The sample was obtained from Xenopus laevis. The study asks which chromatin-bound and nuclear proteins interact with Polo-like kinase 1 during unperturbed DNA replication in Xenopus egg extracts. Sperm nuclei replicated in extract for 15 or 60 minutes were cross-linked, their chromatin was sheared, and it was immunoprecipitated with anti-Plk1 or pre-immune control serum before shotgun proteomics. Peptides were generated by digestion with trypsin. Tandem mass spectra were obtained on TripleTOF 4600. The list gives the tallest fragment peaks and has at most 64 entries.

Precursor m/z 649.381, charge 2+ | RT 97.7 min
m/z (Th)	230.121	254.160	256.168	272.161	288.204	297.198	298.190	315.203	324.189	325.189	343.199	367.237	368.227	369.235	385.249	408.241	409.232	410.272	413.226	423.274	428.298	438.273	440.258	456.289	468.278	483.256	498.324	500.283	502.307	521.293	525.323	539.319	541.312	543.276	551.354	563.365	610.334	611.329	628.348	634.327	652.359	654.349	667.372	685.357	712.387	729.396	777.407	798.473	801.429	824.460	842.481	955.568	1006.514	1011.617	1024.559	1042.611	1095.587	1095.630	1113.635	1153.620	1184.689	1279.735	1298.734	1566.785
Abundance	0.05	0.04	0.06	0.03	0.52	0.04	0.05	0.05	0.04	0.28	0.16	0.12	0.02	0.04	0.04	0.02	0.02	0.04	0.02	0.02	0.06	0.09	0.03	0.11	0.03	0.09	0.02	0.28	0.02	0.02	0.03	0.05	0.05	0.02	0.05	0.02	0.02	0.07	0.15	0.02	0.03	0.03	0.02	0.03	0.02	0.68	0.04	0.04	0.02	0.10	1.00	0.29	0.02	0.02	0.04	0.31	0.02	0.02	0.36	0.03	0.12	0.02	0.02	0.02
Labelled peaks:
256.168 → b3
272.161 → int(ASI)
288.204 → y2
315.203 → a4
325.189 → b4-H2O
343.199 → b4
385.249 → int(ASIL)
413.226 → y7-NH3++
438.273 → b5-H2O
440.258 → int(LTQP)
456.289 → b5
483.256 → y4-NH3
500.283 → y4
551.354 → b6-H2O
610.334 → y5-H2O
611.329 → y5-NH3
628.348 → y5
729.396 → y6
798.473 → b8
824.460 → y7-H2O
842.481 → y7
955.568 → y8
1042.611 → y9
1095.630 → y10-H2O
1113.635 → y10
1184.689 → y11
Top hit: IAASILTQPDLR
Estimated confidence: secure
Modifications: none
Matched intensity: 81%
Backbone bonds with an ion: 9 of 11
Precursor neutral mass: 1296.747 Da
Residues whose order the peaks leave open: P9-D10, L11-R12